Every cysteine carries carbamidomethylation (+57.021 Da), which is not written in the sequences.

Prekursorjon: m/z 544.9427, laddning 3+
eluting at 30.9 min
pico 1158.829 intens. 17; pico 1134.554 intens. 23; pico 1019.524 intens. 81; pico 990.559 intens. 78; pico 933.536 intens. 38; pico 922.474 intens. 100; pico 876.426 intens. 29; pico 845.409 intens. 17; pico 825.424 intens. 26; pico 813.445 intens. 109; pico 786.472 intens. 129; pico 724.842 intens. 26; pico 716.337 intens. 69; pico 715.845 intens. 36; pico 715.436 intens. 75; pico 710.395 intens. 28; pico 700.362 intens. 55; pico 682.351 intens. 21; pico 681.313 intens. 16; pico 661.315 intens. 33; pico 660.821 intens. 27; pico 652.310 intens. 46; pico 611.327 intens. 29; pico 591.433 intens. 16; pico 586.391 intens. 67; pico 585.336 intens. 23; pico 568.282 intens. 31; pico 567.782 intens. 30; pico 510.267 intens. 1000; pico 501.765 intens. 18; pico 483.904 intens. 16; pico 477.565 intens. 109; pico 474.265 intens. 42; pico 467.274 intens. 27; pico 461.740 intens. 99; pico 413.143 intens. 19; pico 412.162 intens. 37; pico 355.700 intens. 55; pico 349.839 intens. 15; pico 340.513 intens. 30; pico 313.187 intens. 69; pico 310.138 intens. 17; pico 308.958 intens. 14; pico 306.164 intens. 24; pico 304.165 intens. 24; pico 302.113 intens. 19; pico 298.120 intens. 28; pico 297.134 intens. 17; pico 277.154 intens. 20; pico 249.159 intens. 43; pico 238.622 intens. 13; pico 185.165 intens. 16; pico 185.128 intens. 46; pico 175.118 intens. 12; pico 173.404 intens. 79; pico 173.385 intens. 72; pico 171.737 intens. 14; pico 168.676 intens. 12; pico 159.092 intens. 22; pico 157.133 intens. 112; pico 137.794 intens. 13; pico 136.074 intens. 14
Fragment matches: y1 +R (175.118), y2 +E (304.165), y4 +GI (474.265), y5 +H (611.327), y5²⁺ (306.164), y6 +V (710.395), y6²⁺ (355.700), y7 +D (825.424), y8 +P (922.474), y8²⁺ (461.740), y9 +P (1019.524), y9²⁺ (510.267), y10 +D (1134.554), y10²⁺ (567.782), y11²⁺ +W (660.821), y12²⁺ +Q (724.842), b2 +AL (185.128), b3 +Q (313.187), y11-NH3²⁺ (652.310), y12-H2O²⁺ (715.845), y12-NH3²⁺ (716.337), a2 (157.133), internal-WD (302.113), internal-DPP (310.138), immonium W (159.092), y10²⁺+i (568.282)
Top hit: ALQWDPPDVHGIER 99%
Mods: none
Molecular formula: C73H109N21O22
Theoretical neutral mass: 1631.8056 Da
Precursor mass error: +0.4 ppm
Matched intensity: 61%
Bond coverage: 11 of 13
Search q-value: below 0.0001
Species: Ferrimicrobium acidiphilum
Measured neutral mass: 1631.806 Da
Peptide ends: one end was not made by the enzyme

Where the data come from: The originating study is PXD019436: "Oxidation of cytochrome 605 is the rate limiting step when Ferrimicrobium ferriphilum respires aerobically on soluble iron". This one is from Ferrimicrobium acidiphilum DSM 19497. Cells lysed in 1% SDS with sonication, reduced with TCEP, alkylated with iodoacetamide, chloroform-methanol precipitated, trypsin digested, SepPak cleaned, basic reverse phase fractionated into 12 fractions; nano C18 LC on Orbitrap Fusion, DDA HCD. Conditions of this sample: run type: fraction series; strain: DSM 19497; material: cells; fraction: basic reverse phase fraction 09. Digestion was done with trypsin. How were the spectra acquired? On Orbitrap Fusion, using HCD.